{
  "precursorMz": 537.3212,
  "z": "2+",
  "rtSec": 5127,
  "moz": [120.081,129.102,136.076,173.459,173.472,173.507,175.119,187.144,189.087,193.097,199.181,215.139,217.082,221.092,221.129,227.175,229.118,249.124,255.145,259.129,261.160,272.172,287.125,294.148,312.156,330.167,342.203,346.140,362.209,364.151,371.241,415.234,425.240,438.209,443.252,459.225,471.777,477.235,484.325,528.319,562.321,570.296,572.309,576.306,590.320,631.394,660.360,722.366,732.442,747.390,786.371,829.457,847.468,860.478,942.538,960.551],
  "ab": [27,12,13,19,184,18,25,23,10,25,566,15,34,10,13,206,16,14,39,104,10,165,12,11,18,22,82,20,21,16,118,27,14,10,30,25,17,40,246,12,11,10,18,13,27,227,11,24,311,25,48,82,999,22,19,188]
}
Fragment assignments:
m/z 175.119: y1 +R
m/z 272.172: y2 +P
m/z 371.241: y3 +V
m/z 484.325: y4 +L
m/z 631.394: y5 +F
m/z 732.442: y6 +T
m/z 847.468: y7 +D
m/z 960.551: y8 +L
m/z 227.175: b2 +IL
m/z 342.203: b3 +D
m/z 443.252: b4 +T
m/z 590.320: b5 +F
m/z 255.145: y2-NH3
m/z 829.457: y7-H2O
m/z 415.234: y7-H2O++
m/z 942.538: y8-H2O
m/z 471.777: y8-H2O++
m/z 425.240: b4-H2O
m/z 572.309: b5-H2O
m/z 199.181: a2
m/z 562.321: a5
m/z 528.319: parent-H2O++
m/z 189.087: DT-CO internal
m/z 217.082: DT internal
m/z 221.129: TF-CO internal
m/z 229.118: LD internal
m/z 249.124: TF internal
m/z 261.160: FL internal
m/z 312.156: LDT-H2O internal
m/z 330.167: LDT internal
m/z 346.140: DTF-H2O internal
m/z 362.209: TFL internal
m/z 364.151: DTF internal
m/z 477.235: LDTF internal
m/z 120.081: imm F
Top candidate: ILDTFLVPR [0.99]
Modifications: none | Chemical formula: C51H84N12O13 | Matched intensity: 85% | Backbone bonds with an ion: 8 of 8

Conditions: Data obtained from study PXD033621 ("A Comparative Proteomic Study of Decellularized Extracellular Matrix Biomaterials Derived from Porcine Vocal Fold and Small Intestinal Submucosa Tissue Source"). This sample is of Sus scrofa origin. Conditions of this sample: material: vocal fold; treatment: decellularized. The proteins were cleaved with trypsin. The peptides were measured on Orbitrap Fusion.